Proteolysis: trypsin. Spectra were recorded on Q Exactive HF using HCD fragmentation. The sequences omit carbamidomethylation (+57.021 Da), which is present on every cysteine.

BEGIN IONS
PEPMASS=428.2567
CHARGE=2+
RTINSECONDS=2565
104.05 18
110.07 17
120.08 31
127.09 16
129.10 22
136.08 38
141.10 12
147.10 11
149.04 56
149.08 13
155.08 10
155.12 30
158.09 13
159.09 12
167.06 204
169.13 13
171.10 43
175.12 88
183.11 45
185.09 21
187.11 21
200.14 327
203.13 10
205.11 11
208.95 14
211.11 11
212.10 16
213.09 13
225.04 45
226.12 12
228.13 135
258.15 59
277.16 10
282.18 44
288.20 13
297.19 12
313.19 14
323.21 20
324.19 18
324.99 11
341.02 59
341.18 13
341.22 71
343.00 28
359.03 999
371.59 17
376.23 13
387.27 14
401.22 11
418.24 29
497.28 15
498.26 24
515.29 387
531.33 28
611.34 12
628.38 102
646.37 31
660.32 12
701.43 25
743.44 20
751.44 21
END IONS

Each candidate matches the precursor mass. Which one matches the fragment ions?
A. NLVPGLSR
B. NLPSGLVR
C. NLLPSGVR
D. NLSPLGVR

(C)

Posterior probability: 0.95
Annotated peaks: y1-NH3 at 158.09, y1 at 175.12, a2 at 200.14, b2-NH3 at 211.11, b2 at 228.13, y5(2+) at 258.15, b3-H2O at 323.21, b3-NH3 at 324.19, internal PSGV at 341.18, b3 at 341.22, y4-NH3 at 401.22, y4 at 418.24, y5-H2O at 497.28, y5 at 515.29, y6 at 628.38